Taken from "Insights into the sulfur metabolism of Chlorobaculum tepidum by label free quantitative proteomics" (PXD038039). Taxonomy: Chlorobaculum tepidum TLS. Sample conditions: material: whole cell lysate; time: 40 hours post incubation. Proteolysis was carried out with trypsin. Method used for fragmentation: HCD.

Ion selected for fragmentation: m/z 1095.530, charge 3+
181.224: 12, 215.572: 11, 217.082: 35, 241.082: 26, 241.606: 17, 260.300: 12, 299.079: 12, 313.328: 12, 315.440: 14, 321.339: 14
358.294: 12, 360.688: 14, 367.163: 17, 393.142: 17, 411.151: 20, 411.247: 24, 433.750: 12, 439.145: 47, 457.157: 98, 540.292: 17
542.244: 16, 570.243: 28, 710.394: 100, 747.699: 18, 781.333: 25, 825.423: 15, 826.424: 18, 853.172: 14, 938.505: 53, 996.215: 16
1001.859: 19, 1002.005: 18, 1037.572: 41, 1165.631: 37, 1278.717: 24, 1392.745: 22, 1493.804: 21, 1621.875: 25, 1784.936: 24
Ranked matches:
* [Gln->pyro-Glu]-QETDIQTAQNASTEYGATNIQVLDGIEHVR - confident, 99%
PTMs: cyclisation to pyroglutamate on the N-terminus; Molecular formula: C138H218N40O53; Calculated mass: 3283.5593 Da; Cleavages seen: 15 of 29; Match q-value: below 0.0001
What each peak is: {"411.247": "y3", "540.292": "y4", "710.394": "y6", "825.423": "y7", "938.505": "y8", "1037.572": "y9", "1165.631": "y10", "1278.717": "y11", "1392.745": "y12", "1493.804": "y13", "1621.875": "y15", "1784.936": "y16", "241.082": "b2", "457.157": "b4", "570.243": "b5", "439.145": "b4-H2O", "781.333": "b7-H2O", "542.244": "a5", "217.082": "internal TD"}